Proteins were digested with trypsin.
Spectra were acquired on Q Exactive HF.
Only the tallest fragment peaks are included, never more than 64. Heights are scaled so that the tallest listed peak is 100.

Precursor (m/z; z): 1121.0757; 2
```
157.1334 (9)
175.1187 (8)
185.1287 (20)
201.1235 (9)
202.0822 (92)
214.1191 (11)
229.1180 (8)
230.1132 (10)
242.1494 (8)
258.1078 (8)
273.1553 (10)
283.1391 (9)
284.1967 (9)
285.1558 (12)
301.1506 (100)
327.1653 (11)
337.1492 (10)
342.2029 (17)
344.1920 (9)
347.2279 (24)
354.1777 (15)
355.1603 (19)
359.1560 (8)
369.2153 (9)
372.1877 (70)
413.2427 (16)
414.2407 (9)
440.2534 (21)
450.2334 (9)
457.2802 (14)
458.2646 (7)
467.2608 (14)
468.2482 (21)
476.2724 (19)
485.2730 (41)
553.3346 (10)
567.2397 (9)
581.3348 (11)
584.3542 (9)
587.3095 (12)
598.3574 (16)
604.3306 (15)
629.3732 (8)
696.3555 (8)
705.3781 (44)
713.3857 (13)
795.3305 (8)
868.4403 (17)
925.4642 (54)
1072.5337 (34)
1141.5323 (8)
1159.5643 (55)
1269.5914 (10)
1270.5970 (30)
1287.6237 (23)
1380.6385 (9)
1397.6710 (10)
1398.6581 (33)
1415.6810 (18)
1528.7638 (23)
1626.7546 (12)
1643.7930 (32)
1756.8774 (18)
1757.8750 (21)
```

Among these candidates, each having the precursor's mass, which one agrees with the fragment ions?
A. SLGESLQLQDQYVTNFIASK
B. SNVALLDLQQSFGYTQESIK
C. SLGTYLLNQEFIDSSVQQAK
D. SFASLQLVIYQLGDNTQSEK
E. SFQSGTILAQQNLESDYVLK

Answer: B, SNVALLDLQQSFGYTQESIK.

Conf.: almost certain, 99%
What each peak is:
m/z 347.23: y(3)
m/z 476.27: y(4)
m/z 604.33: y(5)
m/z 705.38: y(6)
m/z 868.44: y(7)
m/z 925.46: y(8)
m/z 1072.53: y(9)
m/z 1159.56: y(10)
m/z 1287.62: y(11)
m/z 1415.68: y(12)
m/z 1528.76: y(13)
m/z 1643.79: y(14)
m/z 1756.88: y(15)
m/z 202.08: b(2)
m/z 301.15: b(3)
m/z 372.19: b(4)
m/z 485.27: b(5)
m/z 598.36: b(6)
m/z 713.39: b(7)
m/z 458.26: y(4)-H2O
m/z 587.31: y(5)-NH3
m/z 1270.60: y(11)-NH3
m/z 1397.67: y(12)-H2O
m/z 1398.66: y(12)-NH3
m/z 1626.75: y(14)-NH3
m/z 283.14: b(3)-H2O
m/z 354.18: b(4)-H2O
m/z 355.16: b(4)-NH3
m/z 467.26: b(5)-H2O
m/z 468.25: b(5)-NH3
m/z 581.33: b(6)-NH3
m/z 696.36: b(7)-NH3
m/z 273.16: a(3)
m/z 344.19: a(4)
m/z 457.28: a(5)
m/z 157.13: int. AL-CO
m/z 185.13: int. AL
m/z 201.12: int. SI
m/z 214.12: int. NV
m/z 229.12: int. LD
m/z 230.11: int. TQ
m/z 242.15: int. LQ
m/z 258.11: int. QE
m/z 284.20: int. VAL
m/z 285.16: int. NVA
m/z 342.20: int. LLD
m/z 359.16: int. TQE
m/z 413.24: int. ALLD
m/z 1757.88: y(15)+i